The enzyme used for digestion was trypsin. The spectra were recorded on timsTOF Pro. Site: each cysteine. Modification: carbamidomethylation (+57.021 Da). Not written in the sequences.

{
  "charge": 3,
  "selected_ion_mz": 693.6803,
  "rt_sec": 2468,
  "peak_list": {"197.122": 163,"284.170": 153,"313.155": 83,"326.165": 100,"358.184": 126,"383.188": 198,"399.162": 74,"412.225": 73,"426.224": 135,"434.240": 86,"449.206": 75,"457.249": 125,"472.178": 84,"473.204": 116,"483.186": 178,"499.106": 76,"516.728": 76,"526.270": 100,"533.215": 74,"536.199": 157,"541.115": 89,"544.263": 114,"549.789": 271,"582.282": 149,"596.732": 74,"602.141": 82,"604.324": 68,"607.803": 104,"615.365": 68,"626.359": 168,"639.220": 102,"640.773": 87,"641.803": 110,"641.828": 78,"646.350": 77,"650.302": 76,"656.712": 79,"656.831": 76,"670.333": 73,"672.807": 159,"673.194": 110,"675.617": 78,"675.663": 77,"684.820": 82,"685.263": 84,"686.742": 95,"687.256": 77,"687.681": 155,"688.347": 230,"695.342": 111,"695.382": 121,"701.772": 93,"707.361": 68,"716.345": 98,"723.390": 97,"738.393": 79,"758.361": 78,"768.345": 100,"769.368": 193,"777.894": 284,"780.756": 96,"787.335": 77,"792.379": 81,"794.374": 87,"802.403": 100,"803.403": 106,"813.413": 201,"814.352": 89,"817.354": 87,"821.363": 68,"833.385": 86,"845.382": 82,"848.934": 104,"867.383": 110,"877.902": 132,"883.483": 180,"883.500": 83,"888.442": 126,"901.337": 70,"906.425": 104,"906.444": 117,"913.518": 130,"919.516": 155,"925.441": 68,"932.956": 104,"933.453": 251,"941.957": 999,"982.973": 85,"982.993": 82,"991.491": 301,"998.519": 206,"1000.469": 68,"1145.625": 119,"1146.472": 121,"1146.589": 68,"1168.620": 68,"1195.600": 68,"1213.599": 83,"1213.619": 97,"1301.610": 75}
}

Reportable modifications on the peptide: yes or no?
No.

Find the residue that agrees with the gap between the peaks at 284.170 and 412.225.
Gap 128.055: glutamine (Q), residue mass 128.059.

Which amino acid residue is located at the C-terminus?
Lysine [K].

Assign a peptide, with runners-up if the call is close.
PVADAAGWVDVDKETLQHK
Estimated confidence: confident

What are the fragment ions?
y2 = 284.170, y3 = 412.225, y5 = 626.359, y7 = 883.500, y8 = 998.519, y13^2 = 777.894, y14^2 = 813.413, y15^2 = 848.934, y16^2 = 906.444, y17^2 = 941.957, y18^2 = 991.491, b4 = 383.188, b7 = 582.282, y10-17 = 1195.600, y17-18^2 = 932.956, y17-17^2 = 933.453, y18-17^2 = 982.993, b15-17^2 = 769.368, parent-18^3 = 687.681

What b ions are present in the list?
b4 and b7.

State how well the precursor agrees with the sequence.
Error in ppm: -11.6 (calculated m/z 693.6884).

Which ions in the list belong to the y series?
y2, y3, y5, y7, y8, y13, y14, y15, y16, y17 and y18.